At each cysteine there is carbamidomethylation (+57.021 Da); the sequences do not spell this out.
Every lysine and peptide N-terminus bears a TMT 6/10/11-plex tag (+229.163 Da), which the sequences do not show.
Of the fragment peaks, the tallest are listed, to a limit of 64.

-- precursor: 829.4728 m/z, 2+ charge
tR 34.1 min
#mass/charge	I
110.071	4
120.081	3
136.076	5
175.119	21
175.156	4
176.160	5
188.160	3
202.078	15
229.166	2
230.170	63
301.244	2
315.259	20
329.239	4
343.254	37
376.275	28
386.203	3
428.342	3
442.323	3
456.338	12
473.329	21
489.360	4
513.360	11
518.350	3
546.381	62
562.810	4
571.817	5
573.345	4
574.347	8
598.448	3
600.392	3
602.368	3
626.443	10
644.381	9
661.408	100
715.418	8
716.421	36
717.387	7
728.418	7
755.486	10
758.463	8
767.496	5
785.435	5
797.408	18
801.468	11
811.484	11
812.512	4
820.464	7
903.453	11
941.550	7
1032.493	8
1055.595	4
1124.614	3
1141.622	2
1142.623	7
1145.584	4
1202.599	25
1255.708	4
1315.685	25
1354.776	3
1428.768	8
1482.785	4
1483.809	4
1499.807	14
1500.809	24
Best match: LIGIEGENSLVER - 99%
Modifications: only the fixed ones; Monoisotopic mass: 1656.9249 Da; Precursor mass error: +3.7 ppm; Bond coverage: 12 of 12; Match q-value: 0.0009; Stretches of unproven order: none
Assignments: 230.17 is tag ion, 343.25 is b1+, 1315.69 is y12+, 1202.60 is y11+, 175.12 is y1+, 315.26 is a1+, 456.34 is b2+, 903.45 is y8+, 513.36 is b3+, 626.44 is b4+, 755.49 is b5+, 1032.49 is y9+, 941.55 is b7+, 820.46 is prec-H2O++, 717.39 is y6+, 1142.62 is b9+, 1483.81 is b12+, 812.51 is b6+, 1145.58 is y10+, 1055.60 is b8+, 1255.71 is b10+, 598.45 is a4+, 428.34 is a2+, 1124.61 is b9-H2O+, 1354.78 is b11+, 386.20 is y3-NH3+

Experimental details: Organism of origin: Chryseobacterium sp. P567. Experimental condition: strain: WX1; material: cells; time: 24 h; medium: doxycycline degradation medium. Protein cleavage by trypsin. The spectra come from Orbitrap Exploris 480, and fragmentation was by HCD.